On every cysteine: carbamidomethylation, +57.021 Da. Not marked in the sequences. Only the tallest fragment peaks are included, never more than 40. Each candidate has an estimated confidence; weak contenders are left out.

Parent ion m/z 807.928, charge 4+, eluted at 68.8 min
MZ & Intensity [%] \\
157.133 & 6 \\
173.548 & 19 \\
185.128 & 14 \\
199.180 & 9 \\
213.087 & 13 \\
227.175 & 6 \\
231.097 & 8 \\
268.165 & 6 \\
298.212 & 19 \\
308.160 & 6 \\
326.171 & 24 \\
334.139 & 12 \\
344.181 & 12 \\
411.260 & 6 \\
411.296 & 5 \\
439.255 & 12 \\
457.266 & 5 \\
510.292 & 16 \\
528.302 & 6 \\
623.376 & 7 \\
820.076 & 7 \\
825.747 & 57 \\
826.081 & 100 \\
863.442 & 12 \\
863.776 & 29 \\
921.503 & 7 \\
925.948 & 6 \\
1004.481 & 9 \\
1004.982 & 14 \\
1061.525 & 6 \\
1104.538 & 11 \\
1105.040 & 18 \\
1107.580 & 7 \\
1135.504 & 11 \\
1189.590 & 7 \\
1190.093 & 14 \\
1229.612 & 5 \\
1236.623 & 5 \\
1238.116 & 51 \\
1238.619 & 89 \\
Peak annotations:
m/z 921.503: y_7
m/z 1107.580: y_8
m/z 1236.623: y_9
m/z 1004.481: y_16++
m/z 1104.538: y_18++
m/z 1189.590: y_20++
m/z 1238.116: y_21++
m/z 825.747: y_21+++
m/z 863.442: y_22+++
m/z 231.097: b_2
m/z 344.181: b_3
m/z 457.266: b_4
m/z 528.302: b_5
m/z 1229.612: y_21-NH3++
m/z 213.087: b_2-H2O
m/z 326.171: b_3-H2O
m/z 439.255: b_4-H2O
m/z 510.292: b_5-H2O
m/z 623.376: b_6-H2O
m/z 157.133: int. LA-CO
m/z 185.128: int. LA
m/z 199.180: int. LL-CO
m/z 227.175: int. LL
m/z 268.165: int. LPG
m/z 298.212: int. LLA
m/z 411.296: int. LLAL
m/z 826.081: y_21+++ 13C
m/z 863.776: y_22+++ 13C
m/z 1004.982: y_16++ 13C
m/z 1105.040: y_18++ 13C
m/z 1190.093: y_20++ 13C
m/z 1238.619: y_21++ 13C
Matches:
* ETLLALLPGLSISAHQNYAEWLQEFKEK [probable, 90%]
Mods: none
Molecular formula: C149H230N36O44
Cleavages seen: 12 of 27
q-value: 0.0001
Measured neutral mass: 3227.683 Da
Order taken from the database: E1-T2, G9-L10, S11-I12, S13-A19, L22-K28

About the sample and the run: The sample derives from Mus musculus. Conditions of this sample: material: macrophage protein extract; treatment: LPS stimulation overnight; dose: 500 ng/ml LPS; extract: immunoprecipitation with biotinylated monoclonal antibody. The sample was digested using trypsin. Spectra from Orbitrap Fusion Lumos, fragmentation method HCD.